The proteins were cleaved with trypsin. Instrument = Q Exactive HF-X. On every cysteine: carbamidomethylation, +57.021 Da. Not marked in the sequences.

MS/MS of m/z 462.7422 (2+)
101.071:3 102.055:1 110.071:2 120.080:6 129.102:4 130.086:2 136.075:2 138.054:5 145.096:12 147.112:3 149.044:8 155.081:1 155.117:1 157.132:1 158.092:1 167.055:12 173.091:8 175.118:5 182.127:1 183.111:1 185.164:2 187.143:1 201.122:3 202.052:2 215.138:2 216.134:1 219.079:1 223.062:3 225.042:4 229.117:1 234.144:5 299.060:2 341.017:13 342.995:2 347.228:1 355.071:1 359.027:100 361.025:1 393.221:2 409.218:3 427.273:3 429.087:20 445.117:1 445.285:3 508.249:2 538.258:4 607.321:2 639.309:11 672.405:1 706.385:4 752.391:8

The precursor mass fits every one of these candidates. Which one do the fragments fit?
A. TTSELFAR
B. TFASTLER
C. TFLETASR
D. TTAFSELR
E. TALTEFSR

Answer: E
The b and y ions that match come to 2 for A, 2 for B, 1 for C, 2 for D and 6 for E.

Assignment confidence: very strong, 99%
Assignments:
- imm E, 102.055
- imm F, 120.080
- a2, 145.096
- b2-H2O, 155.081
- y1-NH3, 158.092
- b2, 173.091
- y1, 175.118
- y3, 409.218
- y4, 538.258
- y5, 639.309
- y6, 752.391